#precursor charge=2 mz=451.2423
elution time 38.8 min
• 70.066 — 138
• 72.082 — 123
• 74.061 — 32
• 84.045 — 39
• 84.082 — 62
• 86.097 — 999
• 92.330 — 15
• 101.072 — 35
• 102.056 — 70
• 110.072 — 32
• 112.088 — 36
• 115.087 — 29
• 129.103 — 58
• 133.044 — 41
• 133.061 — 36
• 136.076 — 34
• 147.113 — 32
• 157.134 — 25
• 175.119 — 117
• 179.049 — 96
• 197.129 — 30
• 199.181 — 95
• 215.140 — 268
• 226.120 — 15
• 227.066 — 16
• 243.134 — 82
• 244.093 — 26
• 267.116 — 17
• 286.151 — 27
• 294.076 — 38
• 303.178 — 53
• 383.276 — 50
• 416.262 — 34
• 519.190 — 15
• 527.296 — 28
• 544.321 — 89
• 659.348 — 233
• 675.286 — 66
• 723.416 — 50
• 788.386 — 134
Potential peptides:
#1 LEDQLQR: very strong
PTMs: none
Explained intensity: 67%
Protein: Motile sperm domain-containing protein 2 (Mospd2, Q9CWP6)
Protein positions: 484-490
Measured neutral mass: 900.470 Da
Stretches of unproven order: none
Annotation: Imm-E-H2O at 84.05; Imm-L/I at 86.10; Imm-Q at 101.07; Imm-E at 102.06; Imm-R-NH3 at 112.09; y1 at 175.12; a2 at 215.14; b2 at 243.13; int. DQ at 244.09; y2-NH3 at 286.15; y2 at 303.18; y3 at 416.26; y4-NH3 at 527.30; y4 at 544.32; y5 at 659.35; y6 at 788.39

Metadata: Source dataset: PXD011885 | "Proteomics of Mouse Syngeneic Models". The sample analysed here came from Mus musculus. Recorded for this sample: strain: RENCA; tumor type: renal cancer; extract: membrane-enriched fraction. For digestion, trypsin was used. Instrument and fragmentation method: Q Exactive, HCD.